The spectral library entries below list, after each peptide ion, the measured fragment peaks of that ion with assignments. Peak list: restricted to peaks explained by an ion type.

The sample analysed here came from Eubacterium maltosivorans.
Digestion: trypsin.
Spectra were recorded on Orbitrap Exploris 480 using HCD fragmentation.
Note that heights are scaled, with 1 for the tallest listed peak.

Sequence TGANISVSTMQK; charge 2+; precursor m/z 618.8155
159.076 = 0.43 (b2);
344.155 = 0.31 (b4);
440.220 = 0.16 (b5-NH3);
594.289 = 0.34 (y5);
693.354 = 0.24 (y6);
780.385 = 1.00 (y7);
893.471 = 0.28 (y8);
1007.518 = 0.16 (y9)
Est. probability: 99%

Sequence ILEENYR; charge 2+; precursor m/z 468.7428
199.180 = 0.41 (a2);
452.228 = 0.16 (y3);
581.271 = 0.19 (y4);
710.308 = 1.00 (y5);
823.396 = 0.46 (y6)
Est. probability: 99%

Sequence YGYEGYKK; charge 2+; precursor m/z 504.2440
129.102 = 0.25 (y1-H2O);
136.075 = 1.00 (Imm-Y);
221.091 = 0.13 (b2);
495.289 = 0.11 (y4);
624.335 = 0.09 (y5);
787.397 = 0.11 (y6);
844.425 = 0.38 (y7)
Est. probability: 99%